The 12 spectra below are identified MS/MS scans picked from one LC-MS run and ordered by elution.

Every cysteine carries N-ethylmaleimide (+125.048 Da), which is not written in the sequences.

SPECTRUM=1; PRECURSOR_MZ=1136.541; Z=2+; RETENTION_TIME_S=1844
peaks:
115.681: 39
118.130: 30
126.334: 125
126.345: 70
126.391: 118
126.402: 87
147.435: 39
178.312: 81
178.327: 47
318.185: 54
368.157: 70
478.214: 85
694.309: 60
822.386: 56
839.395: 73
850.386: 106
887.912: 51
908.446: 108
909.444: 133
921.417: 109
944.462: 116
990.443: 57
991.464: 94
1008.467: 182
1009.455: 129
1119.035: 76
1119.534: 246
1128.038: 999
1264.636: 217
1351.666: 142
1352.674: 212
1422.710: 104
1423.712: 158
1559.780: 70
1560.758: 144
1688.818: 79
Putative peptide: EQQAQQHASPLSQSAYANASR
Estimated probability: 90%
Mods: none
Molecular formula: C93H146N32O35
Explained intensity: 58%
Interpreted peaks: y8 (839.395), y12 (1264.636), y13 (1351.666), y14 (1422.710), y15 (1559.780), y17++ (908.446), b7 (850.386), b8 (921.417), b9 (1008.467), y8-NH3 (822.386), b3-H2O (368.157), b9-H2O (990.443), precursor-NH3++ (1128.038), y13 isotope (1352.674), y14 isotope (1423.712)

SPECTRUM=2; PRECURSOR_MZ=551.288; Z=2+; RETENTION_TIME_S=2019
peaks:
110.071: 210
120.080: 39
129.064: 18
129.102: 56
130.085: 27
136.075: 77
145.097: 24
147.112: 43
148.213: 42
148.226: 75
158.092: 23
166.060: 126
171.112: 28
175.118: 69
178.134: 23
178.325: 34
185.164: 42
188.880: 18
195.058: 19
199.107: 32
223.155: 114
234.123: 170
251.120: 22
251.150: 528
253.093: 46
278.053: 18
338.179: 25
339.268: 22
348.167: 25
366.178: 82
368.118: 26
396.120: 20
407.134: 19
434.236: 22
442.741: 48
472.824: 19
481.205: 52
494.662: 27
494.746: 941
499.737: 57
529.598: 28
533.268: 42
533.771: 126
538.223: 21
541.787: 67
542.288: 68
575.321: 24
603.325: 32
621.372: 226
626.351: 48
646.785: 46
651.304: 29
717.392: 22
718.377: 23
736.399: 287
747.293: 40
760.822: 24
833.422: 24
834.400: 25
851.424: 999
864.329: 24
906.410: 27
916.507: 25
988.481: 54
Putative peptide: LHDDGIIYR
Estimated probability: 99%
Mods: none
Molecular formula: C49H76N14O15
Explained intensity: 71%
Interpreted peaks: y1 (175.118), y2 (338.179), y5 (621.372), y6 (736.399), y7 (851.424), y8 (988.481), y8++ (494.746), b2 (251.150), b3 (366.178), b4 (481.205), b5 (538.223), b6 (651.304), y1-NH3 (158.092), y3-NH3 (434.236), y6-H2O (718.377), y7-H2O (833.422), y7-NH3 (834.400), b3-H2O (348.167), a2 (223.155), precursor-H2O++ (542.288), int(GI) (171.112), int(HD) (253.093), int(HDD) (368.118), imm. H (110.071), imm. Y (136.075)

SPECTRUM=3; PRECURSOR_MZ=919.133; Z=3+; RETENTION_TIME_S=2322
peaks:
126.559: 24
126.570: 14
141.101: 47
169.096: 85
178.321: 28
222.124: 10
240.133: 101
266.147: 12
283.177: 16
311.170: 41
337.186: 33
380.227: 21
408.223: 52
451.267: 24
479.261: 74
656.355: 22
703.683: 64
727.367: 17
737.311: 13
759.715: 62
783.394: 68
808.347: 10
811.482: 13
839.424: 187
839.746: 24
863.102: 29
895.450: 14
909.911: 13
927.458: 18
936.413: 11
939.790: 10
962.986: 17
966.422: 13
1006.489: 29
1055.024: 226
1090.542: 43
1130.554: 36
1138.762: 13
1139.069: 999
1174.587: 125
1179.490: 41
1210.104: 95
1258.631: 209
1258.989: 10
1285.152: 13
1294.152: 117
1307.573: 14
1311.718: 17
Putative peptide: APAPAAPAPSAQQNGDSERQPLLQGQR
Estimated probability: 90%
Mods: none
Molecular formula: C115H187N39O40
Explained intensity: 85%
Interpreted peaks: y7 (811.482), y11 (1311.718), y11++ (656.355), y16++ (927.458), y17++ (962.986), y18++ (1006.489), y19++ (1055.024), y20++ (1090.542), y21++ (1139.069), y22++ (1174.587), y23++ (1210.104), y24++ (1258.631), y24+++ (839.424), y25++ (1294.152), y25+++ (863.102), y26+++ (895.450), b2 (169.096), b3 (240.133), b4 (337.186), b5 (408.223), b6 (479.261), y21-NH3++ (1130.554), y25-H2O++ (1285.152), b3-H2O (222.124), a2 (141.101), a5 (380.227), a6 (451.267), int(PAP) (266.147), int(APAA) (311.170)

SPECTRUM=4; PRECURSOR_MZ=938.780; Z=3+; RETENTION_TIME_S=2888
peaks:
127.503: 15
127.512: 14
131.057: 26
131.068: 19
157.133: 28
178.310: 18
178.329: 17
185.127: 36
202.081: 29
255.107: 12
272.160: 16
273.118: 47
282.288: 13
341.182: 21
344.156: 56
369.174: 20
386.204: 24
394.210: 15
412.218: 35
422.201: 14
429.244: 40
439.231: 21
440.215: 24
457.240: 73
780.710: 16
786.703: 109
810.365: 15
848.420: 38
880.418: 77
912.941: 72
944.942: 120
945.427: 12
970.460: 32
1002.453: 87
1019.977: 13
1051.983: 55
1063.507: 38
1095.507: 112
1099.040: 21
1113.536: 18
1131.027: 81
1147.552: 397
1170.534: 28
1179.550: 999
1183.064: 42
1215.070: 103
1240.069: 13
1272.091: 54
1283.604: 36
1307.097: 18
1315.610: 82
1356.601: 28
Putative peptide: LASNAPASVDEPTYREPSTYETM(ox)IR
Estimated probability: 90%
Mods: oxidation on M23
Molecular formula: C120H188N32O44S
Explained intensity: 87%
Interpreted peaks: y9 (1113.536), y14++ (880.418), y15++ (944.942), y16++ (1002.453), y17++ (1051.983), y18++ (1095.507), y19++ (1131.027), y20++ (1179.550), y21++ (1215.070), y22++ (1272.091), y23++ (1315.610), b2 (185.127), b3 (272.160), b4 (386.204), b5 (457.240), y14-CH4SO++ (848.420), y15-CH4SO++ (912.941), y16-CH4SO++ (970.460), y18-CH4SO++ (1063.507), y20-CH4SO++ (1147.552), y20-H2O++ (1170.534), y21-CH4SO++ (1183.064), y23-CH4SO++ (1283.604), y23-NH3++ (1307.097), b4-NH3 (369.174), b5-H2O (439.231), b5-NH3 (440.215), a2 (157.133), a5 (429.244), int(SN) (202.081), int(ASN-H2O) (255.107), int(ASN) (273.118), int(ASNA) (344.156)

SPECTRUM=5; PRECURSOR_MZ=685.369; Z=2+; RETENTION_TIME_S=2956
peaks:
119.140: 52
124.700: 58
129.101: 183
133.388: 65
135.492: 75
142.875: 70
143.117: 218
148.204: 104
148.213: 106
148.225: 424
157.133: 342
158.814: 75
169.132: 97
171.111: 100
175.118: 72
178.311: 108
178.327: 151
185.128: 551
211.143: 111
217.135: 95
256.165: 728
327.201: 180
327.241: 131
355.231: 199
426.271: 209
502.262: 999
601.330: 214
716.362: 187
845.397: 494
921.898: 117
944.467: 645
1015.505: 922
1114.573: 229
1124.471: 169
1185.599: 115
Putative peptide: ALAVAVEDVPSGNK
Estimated probability: 99%
Mods: none
Molecular formula: C59H100N16O21
Explained intensity: 75%
Interpreted peaks: y5 (502.262), y6 (601.330), y7 (716.362), y8 (845.397), y9 (944.467), y10 (1015.505), y11 (1114.573), y12 (1185.599), b2 (185.128), b3 (256.165), b4 (355.231), b5 (426.271), y1-H2O (129.101), a2 (157.133), a4 (327.241), int(AV-CO) (143.117), int(AV) (171.111)

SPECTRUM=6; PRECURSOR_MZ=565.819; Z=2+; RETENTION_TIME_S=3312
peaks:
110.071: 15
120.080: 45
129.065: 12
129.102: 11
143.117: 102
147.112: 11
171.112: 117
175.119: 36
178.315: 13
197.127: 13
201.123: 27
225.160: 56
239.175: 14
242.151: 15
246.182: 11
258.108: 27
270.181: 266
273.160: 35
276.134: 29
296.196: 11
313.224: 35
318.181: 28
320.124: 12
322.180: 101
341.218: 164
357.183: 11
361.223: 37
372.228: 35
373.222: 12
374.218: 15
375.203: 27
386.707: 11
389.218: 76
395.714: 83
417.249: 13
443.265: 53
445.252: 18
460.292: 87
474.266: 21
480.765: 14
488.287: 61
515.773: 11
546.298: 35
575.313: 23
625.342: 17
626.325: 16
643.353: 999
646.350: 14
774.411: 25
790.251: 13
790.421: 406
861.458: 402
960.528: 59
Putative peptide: GLVAFPTAAQR
Estimated probability: 99%
Mods: none
Molecular formula: C51H83N15O14
Explained intensity: 82%
Interpreted peaks: y1 (175.119), y3 (374.218), y4 (445.252), y5 (546.298), y6 (643.353), y6++ (322.180), y7 (790.421), y7++ (395.714), y8 (861.458), y9 (960.528), y9++ (480.765), b2 (171.112), b3 (270.181), b4 (341.218), b5 (488.287), y6-H2O (625.342), y6-NH3 (626.325), y7-H2O++ (386.707), a2 (143.117), a4 (313.224), a5 (460.292), int(VAF) (318.181), imm. F (120.080)

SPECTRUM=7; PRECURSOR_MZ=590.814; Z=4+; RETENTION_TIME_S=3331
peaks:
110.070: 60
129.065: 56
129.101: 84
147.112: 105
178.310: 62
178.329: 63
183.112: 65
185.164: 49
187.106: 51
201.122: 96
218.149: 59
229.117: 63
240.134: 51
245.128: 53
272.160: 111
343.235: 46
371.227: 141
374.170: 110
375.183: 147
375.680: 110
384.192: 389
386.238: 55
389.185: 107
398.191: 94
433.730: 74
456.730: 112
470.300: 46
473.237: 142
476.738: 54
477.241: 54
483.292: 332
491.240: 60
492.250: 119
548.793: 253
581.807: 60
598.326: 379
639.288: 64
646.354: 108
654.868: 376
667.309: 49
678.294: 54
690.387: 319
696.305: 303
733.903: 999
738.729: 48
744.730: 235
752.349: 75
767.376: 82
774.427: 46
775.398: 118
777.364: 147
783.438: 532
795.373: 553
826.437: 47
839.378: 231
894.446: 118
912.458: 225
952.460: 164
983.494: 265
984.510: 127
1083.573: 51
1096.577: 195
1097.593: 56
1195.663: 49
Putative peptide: GATGHSQGVVSALVIAHEYPPAAK
Estimated probability: 99%
Mods: none
Molecular formula: C105H166N30O32
Explained intensity: 74%
Interpreted peaks: y1 (147.112), y2 (218.149), y4 (386.238), y5 (483.292), y6 (646.354), y7 (775.398), y8 (912.458), y8++ (456.730), y9 (983.494), y9++ (492.250), y10 (1096.577), y10++ (548.793), y11++ (598.326), y12++ (654.868), y13++ (690.387), y14++ (733.903), y15++ (783.438), y22+++ (744.730), b2 (129.065), b7 (639.288), b8 (696.305), b9 (795.373), b9++ (398.191), b10 (894.446), b11++ (491.240), y1-H2O (129.101), y2-NH3 (201.122), y3-NH3 (272.160), y15-H2O++ (774.427), b8-H2O (678.294), b9-H2O (777.364), b9-H2O++ (389.185), a9 (767.376), int(VS) (187.106), int(PAA) (240.134), int(VSAL) (371.227), imm. H (110.070)

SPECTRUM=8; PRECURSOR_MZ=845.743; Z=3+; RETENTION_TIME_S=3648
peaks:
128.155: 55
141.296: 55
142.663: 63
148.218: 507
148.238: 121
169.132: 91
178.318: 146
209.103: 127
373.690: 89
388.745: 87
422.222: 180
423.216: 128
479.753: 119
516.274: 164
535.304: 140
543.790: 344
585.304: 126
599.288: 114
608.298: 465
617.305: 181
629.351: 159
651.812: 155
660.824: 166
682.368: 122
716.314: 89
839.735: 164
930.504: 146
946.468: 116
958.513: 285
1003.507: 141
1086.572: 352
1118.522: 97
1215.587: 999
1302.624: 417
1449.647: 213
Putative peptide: AHHGIITDLQM(ox)SPDGTYFITSSK
Estimated probability: 99%
Mods: oxidation on M11
Molecular formula: C111H171N29O37S
Explained intensity: 77%
Interpreted peaks: y4 (422.222), y5 (535.304), y6 (682.368), y9 (1003.507), y10 (1118.522), y11 (1215.587), y11++ (608.298), y12 (1302.624), y12++ (651.812), y13 (1449.647), b2 (209.103), b5 (516.274), b6 (629.351), b8++ (423.216), b9 (958.513), b9++ (479.753), b10 (1086.572), b10++ (543.790), b11++ (617.305), b12++ (660.824), y11-H2O++ (599.288), y13-H2O++ (716.314), precursor-H2O+++ (839.735)

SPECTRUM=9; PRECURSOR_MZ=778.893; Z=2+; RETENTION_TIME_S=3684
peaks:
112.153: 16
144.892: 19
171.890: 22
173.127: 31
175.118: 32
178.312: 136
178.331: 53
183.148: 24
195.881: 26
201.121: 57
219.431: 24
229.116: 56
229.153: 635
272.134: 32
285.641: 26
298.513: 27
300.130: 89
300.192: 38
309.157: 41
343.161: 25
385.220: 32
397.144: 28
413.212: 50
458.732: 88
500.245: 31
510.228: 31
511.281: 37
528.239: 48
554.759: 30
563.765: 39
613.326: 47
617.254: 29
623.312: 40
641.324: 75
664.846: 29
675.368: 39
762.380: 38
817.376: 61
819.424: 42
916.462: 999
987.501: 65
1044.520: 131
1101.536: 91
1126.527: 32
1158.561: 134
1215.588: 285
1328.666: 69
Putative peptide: LDIGGGGAPGSGSLGWR
Estimated probability: 99%
Mods: none
Molecular formula: C67H105N21O22
Explained intensity: 58%
Interpreted peaks: y1 (175.118), y6 (675.368), y7 (762.380), y8 (819.424), y9 (916.462), y9++ (458.732), y10 (987.501), y11 (1044.520), y12 (1101.536), y13 (1158.561), y14 (1215.588), y15 (1328.666), y15++ (664.846), b2 (229.116), b8 (641.324), b8-H2O (623.312), a2 (201.121), a8 (613.326), int(DIGG) (343.161)

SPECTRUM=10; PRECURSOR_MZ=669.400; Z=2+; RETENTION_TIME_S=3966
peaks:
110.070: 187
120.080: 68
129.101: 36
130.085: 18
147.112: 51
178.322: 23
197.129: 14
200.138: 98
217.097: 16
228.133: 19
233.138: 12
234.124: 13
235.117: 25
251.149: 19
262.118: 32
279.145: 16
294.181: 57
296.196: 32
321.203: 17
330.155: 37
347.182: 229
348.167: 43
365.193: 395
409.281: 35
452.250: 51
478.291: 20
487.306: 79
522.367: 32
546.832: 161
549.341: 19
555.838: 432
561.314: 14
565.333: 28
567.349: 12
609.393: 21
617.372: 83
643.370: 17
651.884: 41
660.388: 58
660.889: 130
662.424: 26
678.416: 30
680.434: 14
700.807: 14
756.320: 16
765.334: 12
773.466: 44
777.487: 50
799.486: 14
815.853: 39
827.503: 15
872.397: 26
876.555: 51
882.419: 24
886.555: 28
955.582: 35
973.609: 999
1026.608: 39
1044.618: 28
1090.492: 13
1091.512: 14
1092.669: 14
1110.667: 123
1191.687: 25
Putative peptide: NIHPVVIISAFK
Estimated probability: 99%
Mods: none
Molecular formula: C64H104N16O15
Explained intensity: 86%
Interpreted peaks: y1 (147.112), y2 (294.181), y4 (452.250), y5 (565.333), y6 (678.416), y7 (777.487), y8 (876.555), y9 (973.609), y9++ (487.306), y10 (1110.667), y10++ (555.838), b2 (228.133), b3 (365.193), b5 (561.314), b6 (660.388), b7 (773.466), b8 (886.555), b10 (1044.618), b11 (1191.687), y1-H2O (129.101), y1-NH3 (130.085), y10-H2O++ (546.832), b3-H2O (347.182), b3-NH3 (348.167), b9-H2O++ (478.291), b10-H2O (1026.608), a2 (200.138), precursor-NH3++ (660.889), int(PV) (197.129), int(HP) (235.117), int(IH) (251.149), int(PVV) (296.196), int(PVVI) (409.281), int(PVVII) (522.367), int(PVVIIS) (609.393), imm. H (110.070), imm. F (120.080)

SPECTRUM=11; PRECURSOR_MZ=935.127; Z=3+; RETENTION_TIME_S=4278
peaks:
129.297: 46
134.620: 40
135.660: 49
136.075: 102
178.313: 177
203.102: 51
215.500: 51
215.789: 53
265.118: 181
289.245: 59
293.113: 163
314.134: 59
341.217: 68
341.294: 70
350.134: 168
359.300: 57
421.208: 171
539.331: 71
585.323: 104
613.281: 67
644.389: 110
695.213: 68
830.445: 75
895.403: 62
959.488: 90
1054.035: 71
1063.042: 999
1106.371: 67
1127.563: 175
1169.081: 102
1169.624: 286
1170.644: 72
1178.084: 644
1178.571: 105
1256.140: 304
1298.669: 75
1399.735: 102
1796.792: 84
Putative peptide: YEGVTEPSGELELTEPIEGEPRPFK
Estimated probability: 90%
Mods: none
Molecular formula: C125H191N29O44
Explained intensity: 73%
Interpreted peaks: y5 (644.389), y7 (830.445), y8 (959.488), y10 (1169.624), y10++ (585.323), y11 (1298.669), y12 (1399.735), y19++ (1063.042), y20++ (1127.563), y21++ (1178.084), y23++ (1256.140), b2 (293.113), b3 (350.134), y19-H2O++ (1054.035), y21-H2O++ (1169.081), a2 (265.118), int(EPS) (314.134), int(PSGELE) (613.281), imm. Y (136.075)

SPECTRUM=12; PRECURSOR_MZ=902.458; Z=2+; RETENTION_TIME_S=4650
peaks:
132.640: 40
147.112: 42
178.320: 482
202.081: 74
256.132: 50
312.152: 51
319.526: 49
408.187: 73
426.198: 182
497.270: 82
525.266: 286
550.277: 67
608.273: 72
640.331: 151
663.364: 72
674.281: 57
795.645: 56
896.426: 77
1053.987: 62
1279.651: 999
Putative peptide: (pyro)-QLSNVPQDYILSAGTSK
Estimated probability: 90%
Mods: cyclisation to pyroglutamate on the N-terminus
Molecular formula: C79H126N20O28
Explained intensity: 69%
Interpreted peaks: y1 (147.112), y6 (550.277), y7 (663.364), y12 (1279.651), y12++ (640.331), b3 (312.152), b4 (426.198), b5 (525.266), b4-H2O (408.187), a5 (497.270), int(SN) (202.081)

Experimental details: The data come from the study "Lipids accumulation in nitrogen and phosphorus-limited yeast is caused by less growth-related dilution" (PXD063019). Species in the dataset: Yarrowia lipolytica and Rhodotorula toruloides. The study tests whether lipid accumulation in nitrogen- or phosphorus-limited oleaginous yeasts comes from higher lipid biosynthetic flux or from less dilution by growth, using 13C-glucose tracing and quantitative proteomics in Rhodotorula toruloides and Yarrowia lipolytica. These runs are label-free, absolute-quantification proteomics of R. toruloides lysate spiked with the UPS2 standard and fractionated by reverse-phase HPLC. Sample conditions: strain: IFO0880; material: cells; method: label-free data-dependent acquisition, Orbitrap Fusion Lumos. Peptides were produced with trypsin as the protease. Fragmented using HCD.